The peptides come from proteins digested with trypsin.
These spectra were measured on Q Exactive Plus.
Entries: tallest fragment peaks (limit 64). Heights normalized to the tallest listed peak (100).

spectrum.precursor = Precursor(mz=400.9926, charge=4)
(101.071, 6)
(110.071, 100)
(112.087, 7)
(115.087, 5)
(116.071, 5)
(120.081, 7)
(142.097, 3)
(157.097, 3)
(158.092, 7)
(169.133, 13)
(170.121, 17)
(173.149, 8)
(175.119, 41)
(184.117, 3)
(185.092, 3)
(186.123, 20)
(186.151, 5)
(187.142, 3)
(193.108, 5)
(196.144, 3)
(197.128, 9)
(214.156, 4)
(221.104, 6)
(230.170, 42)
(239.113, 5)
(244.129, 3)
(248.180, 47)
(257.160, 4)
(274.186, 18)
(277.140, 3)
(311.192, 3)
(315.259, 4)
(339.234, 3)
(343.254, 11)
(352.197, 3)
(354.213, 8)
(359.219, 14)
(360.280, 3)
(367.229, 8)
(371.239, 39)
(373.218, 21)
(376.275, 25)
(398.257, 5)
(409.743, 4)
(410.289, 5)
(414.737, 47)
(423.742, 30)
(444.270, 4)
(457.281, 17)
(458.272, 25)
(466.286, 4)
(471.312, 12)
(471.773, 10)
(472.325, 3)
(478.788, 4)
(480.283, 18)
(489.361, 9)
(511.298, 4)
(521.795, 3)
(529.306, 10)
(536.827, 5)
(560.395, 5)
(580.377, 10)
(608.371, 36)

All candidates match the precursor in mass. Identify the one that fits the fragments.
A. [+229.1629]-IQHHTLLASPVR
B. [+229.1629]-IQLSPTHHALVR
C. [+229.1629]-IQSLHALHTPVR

Candidate A, [+229.1629]-IQHHTLLASPVR.

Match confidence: 0.99
Peak labels:
175.119,y(1)+
274.186,y(2)+
371.239,y(3)+
186.123,y(3)++
458.272,y(4)+
529.306,y(5)+
343.254,b(1)+
471.312,b(2)+
608.371,b(3)+
373.218,b(4)++
423.742,b(5)++
480.283,b(6)++
536.827,b(7)++
158.092,y(1)-NH3+
257.160,y(2)-NH3+
354.213,y(3)-NH3+
511.298,y(5)-H2O+
414.737,b(5)-H2O++
471.773,b(6)-NH3++
315.259,a(1)+
580.377,a(3)+
157.097,SP-CO internal
169.133,PV-CO internal
185.092,SP internal
197.128,PV internal
221.104,HT-H2O internal
239.113,HT internal
352.197,HTL internal
101.071,immonium Q
110.071,immonium H
112.087,immonium R-NH3
230.170,intact tag